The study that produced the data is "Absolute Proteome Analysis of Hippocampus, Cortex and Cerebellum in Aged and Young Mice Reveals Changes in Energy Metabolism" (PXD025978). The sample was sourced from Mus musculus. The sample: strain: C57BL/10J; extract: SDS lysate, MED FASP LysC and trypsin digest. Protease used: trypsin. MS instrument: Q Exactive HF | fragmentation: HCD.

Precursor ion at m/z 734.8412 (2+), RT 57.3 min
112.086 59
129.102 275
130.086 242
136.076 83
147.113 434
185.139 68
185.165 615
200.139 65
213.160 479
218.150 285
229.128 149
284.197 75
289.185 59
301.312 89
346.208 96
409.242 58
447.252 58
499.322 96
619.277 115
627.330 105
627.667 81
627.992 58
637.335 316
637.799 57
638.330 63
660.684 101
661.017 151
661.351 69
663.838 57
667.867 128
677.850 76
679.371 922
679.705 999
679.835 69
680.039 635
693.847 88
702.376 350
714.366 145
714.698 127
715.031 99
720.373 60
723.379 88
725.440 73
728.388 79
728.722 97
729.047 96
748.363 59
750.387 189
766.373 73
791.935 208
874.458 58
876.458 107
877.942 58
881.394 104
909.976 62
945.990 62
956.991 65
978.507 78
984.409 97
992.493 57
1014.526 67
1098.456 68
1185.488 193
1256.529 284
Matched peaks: 185.165 is a(2), 213.160 is b(2), 147.113 is y(1), 637.335 is y(5), 1256.529 is y(11), 129.102 is y(1)-18, 130.086 is y(1)-17, 1185.488 is y(10), 881.394 is y(7), 984.409 is y(8), 136.076 is Y immonium, 284.197 is b(3), 766.373 is y(6), 1098.456 is y(9), 748.363 is y(6)-18, 409.242 is y(3)
Best candidate: VLASNCDEPMYVK
Conf.: firm, 99%
Close rivals: nothing close
Modified residues: none
Precursor mass error: -4.0 ppm
Share of listed intensity explained: 33%
Bond coverage: 9 of 12
From protein: Small ribosomal subunit protein eS12 (Rps12, P63323)
Protein positions: 51-63
Observed mass: 1467.668 Da
Termini: one end was not made by the enzyme